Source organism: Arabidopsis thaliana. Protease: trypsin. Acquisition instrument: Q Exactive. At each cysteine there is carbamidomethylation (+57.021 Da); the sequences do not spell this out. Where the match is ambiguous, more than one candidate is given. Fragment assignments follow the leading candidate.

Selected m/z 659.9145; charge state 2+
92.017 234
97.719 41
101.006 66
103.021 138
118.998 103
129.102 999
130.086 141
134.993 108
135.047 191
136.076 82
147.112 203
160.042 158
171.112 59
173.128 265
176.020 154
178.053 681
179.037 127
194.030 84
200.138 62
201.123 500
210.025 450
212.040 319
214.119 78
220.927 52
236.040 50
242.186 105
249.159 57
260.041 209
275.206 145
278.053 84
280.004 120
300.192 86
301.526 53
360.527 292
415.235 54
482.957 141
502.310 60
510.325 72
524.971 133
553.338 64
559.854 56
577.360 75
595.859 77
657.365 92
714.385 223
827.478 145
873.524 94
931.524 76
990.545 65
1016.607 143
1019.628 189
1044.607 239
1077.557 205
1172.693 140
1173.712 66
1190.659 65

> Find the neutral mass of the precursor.
1317.814 Da, calculated as (m/z − 1.00728) × 2.

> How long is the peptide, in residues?
Its length is 12 residues.

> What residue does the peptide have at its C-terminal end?
K (lysine).

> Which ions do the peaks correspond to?
mz,ion
147.11,y1 +K
275.21,y2 +K
1019.63,y9
510.33,y9^2+
559.85,y10^2+ +V
201.12,b2 +SI
300.19,b3 +V
553.34,b5 +PR
931.52,b9
1044.61,b10 +L
1172.69,b11 +K
129.10,y1-H2O
130.09,y1-NH3
827.48,b8-NH3
173.13,a2

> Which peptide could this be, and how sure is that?
SIVPRPPPSLKK (prob. 0.99)

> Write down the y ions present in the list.
y1, y2, y9 and y10.

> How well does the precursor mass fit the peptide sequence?
Calculated m/z: 659.9139; error: +0.9 ppm.

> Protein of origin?
Large ribosomal subunit protein uL29c (RPL29, Q9FJP3), residues 145 to 156 (shared; other genes: 1).